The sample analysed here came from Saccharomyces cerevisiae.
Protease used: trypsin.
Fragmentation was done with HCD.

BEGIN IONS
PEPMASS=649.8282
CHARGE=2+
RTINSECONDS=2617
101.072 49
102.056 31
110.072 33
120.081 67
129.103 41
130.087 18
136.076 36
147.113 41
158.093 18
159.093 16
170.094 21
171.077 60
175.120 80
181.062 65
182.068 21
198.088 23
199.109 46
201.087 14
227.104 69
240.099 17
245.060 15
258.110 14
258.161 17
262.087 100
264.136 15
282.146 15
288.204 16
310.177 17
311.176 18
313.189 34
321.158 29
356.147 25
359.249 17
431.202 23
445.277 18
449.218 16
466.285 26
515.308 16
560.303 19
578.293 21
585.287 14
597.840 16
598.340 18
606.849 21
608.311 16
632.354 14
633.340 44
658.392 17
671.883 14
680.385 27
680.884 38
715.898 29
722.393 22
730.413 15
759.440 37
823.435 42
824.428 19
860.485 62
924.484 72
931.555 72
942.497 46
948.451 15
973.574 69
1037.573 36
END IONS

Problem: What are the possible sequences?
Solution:
- NM[+15.9949]LTTSLM[+15.9949]SIR (prob. 99%)

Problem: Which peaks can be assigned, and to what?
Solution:
m/z 158.093: y1-17
m/z 175.120: y1
m/z 198.088: b2-64
m/z 245.060: b2-17
m/z 262.087: b2
m/z 288.204: y2
m/z 658.392: y6-64
m/z 722.393: y6
m/z 759.440: y7-64
m/z 823.435: y7
m/z 860.485: y8-64
m/z 924.484: y8
m/z 973.574: y9-64
m/z 1037.573: y9

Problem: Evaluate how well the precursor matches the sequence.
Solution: m/z (calc) = 649.8258; error = +3.7 ppm.

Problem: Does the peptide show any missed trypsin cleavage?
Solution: Count: 0.